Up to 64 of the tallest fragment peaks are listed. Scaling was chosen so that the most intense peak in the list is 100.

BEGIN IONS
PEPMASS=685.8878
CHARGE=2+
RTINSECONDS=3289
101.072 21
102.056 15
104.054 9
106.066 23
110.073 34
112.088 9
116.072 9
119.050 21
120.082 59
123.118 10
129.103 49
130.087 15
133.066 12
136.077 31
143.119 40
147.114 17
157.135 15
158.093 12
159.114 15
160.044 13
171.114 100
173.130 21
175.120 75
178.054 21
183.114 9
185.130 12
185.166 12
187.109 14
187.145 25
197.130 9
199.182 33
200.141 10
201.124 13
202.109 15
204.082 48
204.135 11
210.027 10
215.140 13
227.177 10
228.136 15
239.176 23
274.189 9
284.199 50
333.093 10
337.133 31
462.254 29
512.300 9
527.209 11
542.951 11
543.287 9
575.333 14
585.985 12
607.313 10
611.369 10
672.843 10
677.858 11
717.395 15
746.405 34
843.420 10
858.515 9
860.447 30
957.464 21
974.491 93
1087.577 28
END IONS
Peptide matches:
1) VALINNGNLGMVR 0.99
Molecular formula: C58H103N19O17S
Calculated monoisotopic mass: 1369.7500 Da
Error: +8.1 ppm
Share of listed intensity explained: 40%
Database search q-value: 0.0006
Protein match: Acetolactate synthase (ilvB, I7FZV4)
Organism: Mycolicibacterium smegmatis
What each peak is: y1 175.120, y2 274.189, y4 462.254, y5 575.333, y7 746.405, y8 860.447, y9 974.491, y10 1087.577, b2 171.114, b3 284.199, y1-NH3 158.093, y8-NH3 843.420, y9-NH3 957.464, a2 143.119, immonium M 104.054, immonium R-NH3 112.088

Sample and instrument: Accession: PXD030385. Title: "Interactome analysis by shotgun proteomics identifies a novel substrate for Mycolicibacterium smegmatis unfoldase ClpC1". This one is from Mycolicibacterium smegmatis MC2 155. Interactome of the ClpC1 unfoldase in Mycolicibacterium smegmatis was profiled by co-immunoprecipitation of FLAG-tagged ClpC1 constructs and LC-MS/MS. Constructs were wild type, a Walker B trap mutant, the N-terminal domain only and the core without the N-terminal domain, with an empty-vector control, in biological triplicates. Recorded for this sample: strain: MC2155; treatment: anti-FLAG co-immunoprecipitation. Proteins were cut into peptides with trypsin. Mass spectrometer: Q Exactive.